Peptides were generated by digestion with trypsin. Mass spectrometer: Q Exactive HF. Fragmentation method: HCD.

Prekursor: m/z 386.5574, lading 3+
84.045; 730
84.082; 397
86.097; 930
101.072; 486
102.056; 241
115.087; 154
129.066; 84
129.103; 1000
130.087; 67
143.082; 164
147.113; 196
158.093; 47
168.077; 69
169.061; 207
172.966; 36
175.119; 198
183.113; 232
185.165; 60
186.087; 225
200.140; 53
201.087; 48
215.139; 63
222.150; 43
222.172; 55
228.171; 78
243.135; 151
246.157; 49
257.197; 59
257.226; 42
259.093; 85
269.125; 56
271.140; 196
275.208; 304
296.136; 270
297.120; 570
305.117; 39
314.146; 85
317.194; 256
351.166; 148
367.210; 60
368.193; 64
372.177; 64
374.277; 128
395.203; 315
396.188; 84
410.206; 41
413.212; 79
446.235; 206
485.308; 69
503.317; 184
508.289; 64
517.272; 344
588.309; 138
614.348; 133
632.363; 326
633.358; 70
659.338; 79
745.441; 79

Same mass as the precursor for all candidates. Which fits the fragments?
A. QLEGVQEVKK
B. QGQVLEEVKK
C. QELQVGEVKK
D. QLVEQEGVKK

Answer: B, QGQVLEEVKK.

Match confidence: 99%
Peaks accounted for: 147.113 [y1], 275.208 [y2], 374.277 [y3], 503.317 [y4], 632.363 [y5], 745.441 [y6], 186.087 [b2], 314.146 [b3], 413.212 [b4], 129.103 [y1-18], 130.087 [y1-17], 257.197 [y2-18], 485.308 [y4-18], 614.348 [y5-18], 168.077 [b2-18], 169.061 [b2-17], 296.136 [b3-18], 297.120 [b3-17], 395.203 [b4-18], 396.188 [b4-17], 508.289 [b5-18], 101.072 [a1], 158.093 [a2], 215.139 [int LE-28], 228.171 [int VK], 243.135 [int LE], 259.093 [int EE], 372.177 [int LEE], 84.045 [Imm-E-18], 84.082 [Imm-K-17], 86.097 [Imm-L/I], 102.056 [Imm-E]
Likely also present: AAQVQAAAEAAR/3 at m/z 386.21, with 143.082 [b2], 175.119 [y1], 246.157 [y2], 271.140 [b3], 317.194 [y3], 446.235 [y4], 517.272 [y5], 588.309 [y6]